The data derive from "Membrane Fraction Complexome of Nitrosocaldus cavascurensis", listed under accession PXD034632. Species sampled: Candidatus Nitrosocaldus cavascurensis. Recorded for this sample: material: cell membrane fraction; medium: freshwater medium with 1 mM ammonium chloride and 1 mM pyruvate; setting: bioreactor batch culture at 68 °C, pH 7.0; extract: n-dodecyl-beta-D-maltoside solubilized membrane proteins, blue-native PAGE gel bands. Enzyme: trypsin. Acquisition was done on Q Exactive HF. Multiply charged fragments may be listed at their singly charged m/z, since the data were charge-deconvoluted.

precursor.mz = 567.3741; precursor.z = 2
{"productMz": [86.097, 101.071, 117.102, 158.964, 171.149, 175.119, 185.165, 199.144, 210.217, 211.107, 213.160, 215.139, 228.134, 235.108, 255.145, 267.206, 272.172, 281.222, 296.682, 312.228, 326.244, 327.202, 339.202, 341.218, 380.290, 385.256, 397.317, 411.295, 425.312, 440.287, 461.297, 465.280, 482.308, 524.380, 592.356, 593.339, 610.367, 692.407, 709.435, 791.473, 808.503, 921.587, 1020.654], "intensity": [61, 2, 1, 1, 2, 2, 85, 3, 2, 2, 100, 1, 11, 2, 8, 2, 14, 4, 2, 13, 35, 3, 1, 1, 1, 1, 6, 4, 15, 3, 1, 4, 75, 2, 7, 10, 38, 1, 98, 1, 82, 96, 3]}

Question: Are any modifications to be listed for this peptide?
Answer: Nope.

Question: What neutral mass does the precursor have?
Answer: 1132.734 Da, obtained as 2 × (m/z − 1.00728).

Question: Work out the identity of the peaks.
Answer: y1 at 175.119 | y2 at 272.172 | y3 at 385.256 | y4 at 482.308 | y5 at 610.367 | y6 at 709.435 | y7 at 808.503 | y8 at 921.587 | y8^2+ at 461.297 | y9 at 1020.654 | b2 at 213.160 | b3 at 326.244 | b4 at 425.312 | b5 at 524.380 | y2-NH3 at 255.145 | y4-NH3 at 465.280 | y5-NH3 at 593.339 | y6-NH3 at 692.407 | y7-NH3 at 791.473 | a2 at 185.165 | a4 at 397.317 | int. VV-CO at 171.149 | int. VV at 199.144 | int. VQ at 228.134 | int. VIV at 312.228 | int. VVQ at 327.202 | int. QPI at 339.202 | int. VIVV at 411.295 | int. IVVQ at 440.287 | immonium L/I at 86.097 | immonium Q at 101.071

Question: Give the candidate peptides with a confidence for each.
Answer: {"LVIVVQPIPR": 0.99}

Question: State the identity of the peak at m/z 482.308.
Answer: Ion y4 is the peak at m/z 482.308: the last 4 residues (PIPR), charge 1+.

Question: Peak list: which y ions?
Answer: y1, y2, y3, y4, y5, y6, y7, y8 and y9.

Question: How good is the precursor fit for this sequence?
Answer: The m/z calculates to 567.3739, so the error is +0.4 ppm.